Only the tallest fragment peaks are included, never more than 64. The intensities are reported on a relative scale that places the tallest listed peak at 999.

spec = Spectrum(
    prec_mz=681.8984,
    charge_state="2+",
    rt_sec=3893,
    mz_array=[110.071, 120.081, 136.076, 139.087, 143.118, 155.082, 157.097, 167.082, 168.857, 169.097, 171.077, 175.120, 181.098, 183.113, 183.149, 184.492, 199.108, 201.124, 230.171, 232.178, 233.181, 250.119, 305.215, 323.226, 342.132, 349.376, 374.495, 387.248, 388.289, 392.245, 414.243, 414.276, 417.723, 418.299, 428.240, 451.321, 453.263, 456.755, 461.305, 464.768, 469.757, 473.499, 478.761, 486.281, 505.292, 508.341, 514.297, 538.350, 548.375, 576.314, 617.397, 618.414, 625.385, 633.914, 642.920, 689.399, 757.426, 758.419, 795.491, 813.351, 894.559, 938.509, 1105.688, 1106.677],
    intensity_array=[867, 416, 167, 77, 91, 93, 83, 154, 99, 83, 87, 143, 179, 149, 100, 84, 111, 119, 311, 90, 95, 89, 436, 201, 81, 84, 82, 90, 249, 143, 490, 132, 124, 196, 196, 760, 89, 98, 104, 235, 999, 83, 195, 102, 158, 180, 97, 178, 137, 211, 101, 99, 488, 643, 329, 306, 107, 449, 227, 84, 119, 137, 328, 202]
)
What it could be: none found

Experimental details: Sampled organism(s): Homo sapiens. Recorded for this sample: strain: HEC-50B; material: cells; time: 12 days culture; extract: phosphopeptides (Fe-NTA enrichment); mixed conditions: wild type and MAPK14 knockout, 2D monolayer and 3D spheroid; fraction: 3. The protein sample was treated with trypsin for digestion. Spectra were recorded on Orbitrap Exploris 480 using HCD fragmentation.